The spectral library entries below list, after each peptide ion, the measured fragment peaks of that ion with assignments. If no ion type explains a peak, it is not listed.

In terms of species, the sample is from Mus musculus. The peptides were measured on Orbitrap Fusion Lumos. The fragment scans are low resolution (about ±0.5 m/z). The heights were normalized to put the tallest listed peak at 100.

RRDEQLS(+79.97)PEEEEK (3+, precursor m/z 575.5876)
129.1 21 a_1 or y_1-H2O
147.0 14 y_1
258.1 11 y_2-H2O
276.2 8 y_2
279.3 7 b_4²⁺
387.2 9 y_3-H2O
428.2 15 b_3
434.3 27 b_7-H3PO4²⁺
478.2 100 b_11-H2O³⁺ or b_11-NH3³⁺
483.4 10 b_7²⁺
543.0 42 precursor-H3PO4³⁺
611.9 11 b_10-H3PO4²⁺
676.5 26 b_11-H3PO4²⁺
ID confidence: 0.99

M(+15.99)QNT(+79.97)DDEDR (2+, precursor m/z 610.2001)
175.0 45 y_1
276.1 25 b_2
290.1 49 y_2
419.2 62 y_3
534.1 100 y_4
535.1 38 y_4 M+1
649.2 37 y_5
732.2 84 y_6-H3PO4
ID confidence: 0.99

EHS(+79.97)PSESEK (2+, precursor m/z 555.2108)
129.1 70 y_1-H2O
147.1 69 y_1
249.1 100 b_2-H2O
258.1 21 y_2-H2O
267.1 69 b_2
336.1 38 b_3-H3PO4
363.2 35 y_3
416.1 35 b_3-H2O
490.9 32 y_8²⁺
492.2 40 y_4
506.3 40 precursor-H3PO4²⁺
546.2 36 precursor-H2O²⁺
579.2 21 y_5
676.3 87 y_6
677.2 28 y_6 M+1
745.2 66 y_7-H3PO4
ID confidence: 0.99